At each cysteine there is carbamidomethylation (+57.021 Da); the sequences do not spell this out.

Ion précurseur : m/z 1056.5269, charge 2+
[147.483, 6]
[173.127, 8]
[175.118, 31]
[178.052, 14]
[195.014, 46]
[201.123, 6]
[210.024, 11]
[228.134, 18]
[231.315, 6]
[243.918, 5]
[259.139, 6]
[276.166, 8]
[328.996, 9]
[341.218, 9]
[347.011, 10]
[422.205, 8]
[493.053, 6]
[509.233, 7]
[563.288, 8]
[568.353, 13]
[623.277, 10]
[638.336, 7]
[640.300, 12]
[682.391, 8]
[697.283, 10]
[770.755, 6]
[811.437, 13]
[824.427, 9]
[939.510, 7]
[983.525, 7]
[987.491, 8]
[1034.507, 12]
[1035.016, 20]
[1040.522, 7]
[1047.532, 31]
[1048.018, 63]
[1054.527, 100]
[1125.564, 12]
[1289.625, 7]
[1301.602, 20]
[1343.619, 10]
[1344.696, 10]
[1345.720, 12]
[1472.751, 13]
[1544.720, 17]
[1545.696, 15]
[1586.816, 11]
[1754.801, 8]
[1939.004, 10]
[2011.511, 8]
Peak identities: y1 175.118, y2 276.166, y5 640.300, y7 824.427, y8 987.491, y11 1301.602, y13 1544.720, b2 228.134, b3 341.218, b5 568.353, b6 682.391, b7 811.437, b8 939.510, b9 1054.527, b10 1125.564, b10 2+ 563.288, b13 1472.751, b14 1586.816, y2-NH3 259.139, y3-NH3 422.205, y4-NH3 509.233, y5-NH3 623.277, y9-H2O 1040.522, y15-NH3 1754.801, p-H2O 2+ 1047.532, p-NH3 2+ 1048.018
Hits:
  LNIARNEQDAYAINSYTR | 0.99
Molecular formula: C90H142N28O31; Calculated mass: 2111.0396 Da; Intensity explained: 64%; Cleavages seen: 13 of 17; Protein: Acetyl-CoA acetyltransferase, mitochondrial (ACAT1, P24752); Protein's organism: Homo sapiens; Measured neutral mass: 2111.039 Da

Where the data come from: The study's record names Homo sapiens and Mus musculus. Proteins were cut into peptides with trypsin. Note that the instrument was Q Exactive.